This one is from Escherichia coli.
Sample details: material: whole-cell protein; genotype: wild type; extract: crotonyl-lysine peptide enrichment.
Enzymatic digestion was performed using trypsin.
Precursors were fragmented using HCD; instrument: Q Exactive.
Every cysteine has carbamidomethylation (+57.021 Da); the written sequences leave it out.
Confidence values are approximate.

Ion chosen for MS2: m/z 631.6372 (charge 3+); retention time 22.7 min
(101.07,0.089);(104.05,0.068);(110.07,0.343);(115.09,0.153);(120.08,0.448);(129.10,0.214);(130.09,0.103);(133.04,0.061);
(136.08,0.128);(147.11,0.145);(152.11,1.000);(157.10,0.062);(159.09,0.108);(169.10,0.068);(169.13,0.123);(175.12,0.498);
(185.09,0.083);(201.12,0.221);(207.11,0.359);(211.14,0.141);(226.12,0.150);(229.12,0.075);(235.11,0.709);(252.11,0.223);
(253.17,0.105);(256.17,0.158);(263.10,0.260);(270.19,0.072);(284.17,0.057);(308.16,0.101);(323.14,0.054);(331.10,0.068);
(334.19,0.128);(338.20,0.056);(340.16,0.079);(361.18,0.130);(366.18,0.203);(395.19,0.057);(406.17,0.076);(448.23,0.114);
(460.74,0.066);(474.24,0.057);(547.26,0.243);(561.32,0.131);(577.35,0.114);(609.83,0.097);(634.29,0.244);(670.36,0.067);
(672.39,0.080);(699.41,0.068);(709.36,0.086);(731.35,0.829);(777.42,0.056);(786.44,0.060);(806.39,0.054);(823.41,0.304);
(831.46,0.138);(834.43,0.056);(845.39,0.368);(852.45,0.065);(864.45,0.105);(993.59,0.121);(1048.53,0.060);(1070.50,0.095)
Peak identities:
mz,ion
175.12,y1 +R
361.18,y3 +AD
547.26,y4 +W
634.29,y5 +S
731.35,y6 +P
366.18,y6^2+
845.39,y7 +N
1070.50,y9 +PQ
263.10,b2 +DF
709.36,b5 +LK(cr)H
823.41,b6 +N
460.74,b7^2+ +P
1048.53,b8 +Q
806.39,b6-NH3
235.11,a2
157.10,int(PS-CO)
185.09,int(PS)
226.12,int(PQ)
252.11,int(HN)
334.19,int(K(cr)H)
340.16,int(NPQ)
448.23,int(K(cr)HN)
561.32,int(LK(cr)HN)
101.07,imm Q
110.07,imm H
120.08,imm F
159.09,imm W
Interpretation: DFLK(cr)HNPQNPSWADR
Estimated confidence: 99%
Molecular formula: C85H121N25O25
Theoretical neutral mass: 1891.8965 Da
Precursor error: -3.6 ppm
Explained intensity: 56%
Bonds covered: 10 of 14
Taxon: Escherichia coli
Observed mass: 1891.890 Da
Order not shown by the fragments: D1-F2, L3-H5, A13-D14